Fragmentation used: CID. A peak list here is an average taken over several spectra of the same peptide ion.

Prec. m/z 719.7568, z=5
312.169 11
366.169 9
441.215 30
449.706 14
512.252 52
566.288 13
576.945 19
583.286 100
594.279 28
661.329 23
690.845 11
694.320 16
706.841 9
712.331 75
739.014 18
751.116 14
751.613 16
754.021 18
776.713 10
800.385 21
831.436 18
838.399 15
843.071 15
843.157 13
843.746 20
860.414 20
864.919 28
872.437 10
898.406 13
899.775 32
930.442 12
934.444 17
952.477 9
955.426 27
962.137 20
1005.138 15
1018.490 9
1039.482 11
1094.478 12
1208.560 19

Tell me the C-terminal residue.
Arginine, written R.

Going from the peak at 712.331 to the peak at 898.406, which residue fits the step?
It works out to 186.075, which fits tryptophan (W) (residue mass 186.079).

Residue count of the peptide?
33 residues in total.

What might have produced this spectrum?
DLDLHPTC[Carbamidomethyl]AALKPESAFPGGHLAQLGWEAAEHR (99%)

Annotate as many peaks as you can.
583.286 y5; 712.331 y6; 512.252 y4; 899.775 b26^3+; 441.215 y3; 864.919 y16^2+; 594.279 b5; 955.426 y8; 800.385 b23^3+; 860.414 b16^2+; 576.945 y16^3+; 754.021 y21^3+; 739.014 b21^3+; 694.320 y6-18; 843.071 b24^3+; 449.706 y7^2+; 898.406 y7; 566.288 a5; 1094.478 b10; 690.845 y12^2+; 1039.482 b20^2+; 312.169 y2; 776.713 b22^3+; 366.169 int(DLH)

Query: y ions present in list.
y2, y3, y4, y5, y6, y7, y8, y12, y16 and y21.

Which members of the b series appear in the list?
b5, b10, b16, b20, b21, b22, b23, b24 and b26.